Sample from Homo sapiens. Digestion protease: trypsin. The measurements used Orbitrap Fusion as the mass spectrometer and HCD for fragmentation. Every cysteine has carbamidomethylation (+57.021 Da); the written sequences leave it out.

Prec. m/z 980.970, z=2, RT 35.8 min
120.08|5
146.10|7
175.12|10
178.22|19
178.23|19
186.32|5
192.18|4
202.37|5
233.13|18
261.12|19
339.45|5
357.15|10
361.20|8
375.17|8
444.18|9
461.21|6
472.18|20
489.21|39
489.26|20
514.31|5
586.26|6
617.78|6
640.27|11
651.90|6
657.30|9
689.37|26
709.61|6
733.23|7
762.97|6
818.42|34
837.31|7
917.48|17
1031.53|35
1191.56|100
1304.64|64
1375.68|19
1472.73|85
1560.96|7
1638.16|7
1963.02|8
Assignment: (+26.02)-FSNNPALCNVESIQWR (leaning, 70%)
Measured neutral mass: 1959.925 Da
Fragment annotation:
120.08|5 = imm. F
146.10|7 = a1
175.12|10 = y1
178.22|19 = ?
178.23|19 = ?
186.32|5 = ?
192.18|4 = ?
202.37|5 = ?
233.13|18 = a2
261.12|19 = b2
339.45|5 = ?
357.15|10 = b3-H2O
361.20|8 = y2
375.17|8 = b3
444.18|9 = ?
461.21|6 = a4
472.18|20 = b4-NH3
489.21|39 = b4
489.26|20 = y3
514.31|5 = ?
586.26|6 = b5
617.78|6 = ?
640.27|11 = b6-NH3
651.90|6 = ?
657.30|9 = b6
689.37|26 = y5
709.61|6 = ?
733.23|7 = ?
762.97|6 = ?
818.42|34 = y6
837.31|7 = ?
917.48|17 = y7
1031.53|35 = y8
1191.56|100 = y9
1304.64|64 = y10
1375.68|19 = y11
1472.73|85 = y12
1560.96|7 = ?
1638.16|7 = ?
1963.02|8 = ?